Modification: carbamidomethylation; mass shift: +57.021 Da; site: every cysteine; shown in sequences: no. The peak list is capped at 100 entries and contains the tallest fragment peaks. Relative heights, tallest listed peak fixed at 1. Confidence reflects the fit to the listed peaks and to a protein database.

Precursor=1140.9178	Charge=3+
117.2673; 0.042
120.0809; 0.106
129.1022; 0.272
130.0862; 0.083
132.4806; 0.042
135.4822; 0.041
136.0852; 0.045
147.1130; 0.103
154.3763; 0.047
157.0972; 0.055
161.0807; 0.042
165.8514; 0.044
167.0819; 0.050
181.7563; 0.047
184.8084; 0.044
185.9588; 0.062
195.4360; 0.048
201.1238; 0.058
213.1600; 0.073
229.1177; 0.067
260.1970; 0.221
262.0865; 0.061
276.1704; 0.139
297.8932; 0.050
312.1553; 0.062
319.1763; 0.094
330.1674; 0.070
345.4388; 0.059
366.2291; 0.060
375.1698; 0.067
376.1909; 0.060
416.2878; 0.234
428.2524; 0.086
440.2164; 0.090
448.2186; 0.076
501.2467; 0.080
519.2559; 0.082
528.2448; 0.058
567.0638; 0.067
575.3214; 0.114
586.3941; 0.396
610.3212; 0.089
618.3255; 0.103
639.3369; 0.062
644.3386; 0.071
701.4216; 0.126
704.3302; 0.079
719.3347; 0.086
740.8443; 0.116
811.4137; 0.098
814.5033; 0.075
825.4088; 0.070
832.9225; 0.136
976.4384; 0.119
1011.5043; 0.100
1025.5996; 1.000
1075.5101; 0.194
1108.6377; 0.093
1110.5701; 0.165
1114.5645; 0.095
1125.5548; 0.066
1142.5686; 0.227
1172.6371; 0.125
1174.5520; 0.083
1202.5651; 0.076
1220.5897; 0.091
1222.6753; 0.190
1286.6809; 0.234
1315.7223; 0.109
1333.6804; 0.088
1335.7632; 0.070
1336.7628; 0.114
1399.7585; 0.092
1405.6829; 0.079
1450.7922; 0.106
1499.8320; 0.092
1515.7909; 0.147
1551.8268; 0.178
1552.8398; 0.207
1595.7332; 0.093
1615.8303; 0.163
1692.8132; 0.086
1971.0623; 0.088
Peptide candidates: unknown

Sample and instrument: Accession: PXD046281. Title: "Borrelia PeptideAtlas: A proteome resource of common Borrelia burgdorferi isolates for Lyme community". organism=Borreliella burgdorferi. Sample conditions: run type: fraction series; strain: B31-5A4; extract: total proteome, high pH reversed-phase fractionation; fraction: fraction 4.